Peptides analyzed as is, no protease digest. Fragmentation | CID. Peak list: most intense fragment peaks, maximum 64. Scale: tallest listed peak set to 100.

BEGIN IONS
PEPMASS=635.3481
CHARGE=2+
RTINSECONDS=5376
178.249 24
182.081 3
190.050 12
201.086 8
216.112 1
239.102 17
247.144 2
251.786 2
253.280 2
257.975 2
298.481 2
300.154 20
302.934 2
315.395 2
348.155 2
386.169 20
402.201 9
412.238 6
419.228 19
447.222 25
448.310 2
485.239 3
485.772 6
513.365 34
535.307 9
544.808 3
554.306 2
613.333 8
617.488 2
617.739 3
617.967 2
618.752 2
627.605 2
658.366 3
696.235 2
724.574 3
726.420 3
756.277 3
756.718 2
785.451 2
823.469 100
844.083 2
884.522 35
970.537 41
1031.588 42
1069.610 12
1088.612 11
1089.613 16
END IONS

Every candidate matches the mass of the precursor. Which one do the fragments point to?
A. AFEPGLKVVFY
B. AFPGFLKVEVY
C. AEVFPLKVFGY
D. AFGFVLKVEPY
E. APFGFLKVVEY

Option C.

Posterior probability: 99%
Annotated peaks: [(182.08, "y1+"), (201.09, "b2+"), (239.10, "y2+"), (247.14, "internal VF"), (300.15, "b3+"), (386.17, "y3+"), (412.24, "y7++"), (419.23, "a4+"), (447.22, "b4+"), (485.24, "y4+"), (485.77, "y8++"), (535.31, "y9++"), (544.81, "b10++"), (613.33, "y5+"), (726.42, "y6+"), (785.45, "b7+"), (823.47, "y7+"), (884.52, "b8+"), (970.54, "y8+"), (1031.59, "b9+"), (1069.61, "y9+"), (1088.61, "b10+")]